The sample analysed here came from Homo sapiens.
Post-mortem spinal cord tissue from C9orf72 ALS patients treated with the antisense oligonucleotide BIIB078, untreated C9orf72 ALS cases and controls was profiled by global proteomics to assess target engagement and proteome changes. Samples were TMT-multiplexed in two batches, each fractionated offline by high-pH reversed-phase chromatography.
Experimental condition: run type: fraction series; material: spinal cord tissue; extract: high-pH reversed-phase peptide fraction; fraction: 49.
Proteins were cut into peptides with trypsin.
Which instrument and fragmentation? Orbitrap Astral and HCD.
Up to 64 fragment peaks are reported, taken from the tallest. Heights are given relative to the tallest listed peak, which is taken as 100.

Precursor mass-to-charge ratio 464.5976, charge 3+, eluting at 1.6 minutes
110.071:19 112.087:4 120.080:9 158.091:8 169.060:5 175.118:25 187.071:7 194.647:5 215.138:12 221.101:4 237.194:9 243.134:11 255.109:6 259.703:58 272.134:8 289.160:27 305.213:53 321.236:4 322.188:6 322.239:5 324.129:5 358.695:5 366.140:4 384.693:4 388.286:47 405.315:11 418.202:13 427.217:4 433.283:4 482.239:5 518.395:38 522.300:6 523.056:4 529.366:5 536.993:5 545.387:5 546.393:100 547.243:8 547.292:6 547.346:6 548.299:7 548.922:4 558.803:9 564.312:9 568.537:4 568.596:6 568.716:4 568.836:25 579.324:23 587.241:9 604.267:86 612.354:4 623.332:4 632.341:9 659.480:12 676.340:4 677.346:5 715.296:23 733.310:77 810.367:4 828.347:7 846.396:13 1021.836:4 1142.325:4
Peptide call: K[TMTpro]LLEGEENR, probability 95%
Chemical formula: C53[13C]7H103N15[15N]2O20 | Calculated monoisotopic mass: 1390.7741 Da | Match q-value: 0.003 | From protein: Glial fibrillary acidic protein (GFAP, P14136) | Organism: Homo sapiens | Measured neutral mass: 1390.771 Da
Peak identities: y1 = 175.118, y2 = 289.160, y3 = 418.202, y4 = 547.243, y5 = 604.267, y6 = 733.310, y7 = 846.396, b2 = 546.393, b3 = 659.480, y1-NH3 = 158.091, y2-NH3 = 272.134, y5-NH3 = 587.241, y6-H2O = 715.296, b2-NH3 = 529.366, b3-H2O^2+ = 321.236, a1 = 405.315, a2 = 518.395, internal-EG-H2O = 169.060, internal-EG = 187.071, internal-LE-CO = 215.138, internal-LE = 243.134, immonium R-NH3 = 112.087, whole tag = 305.213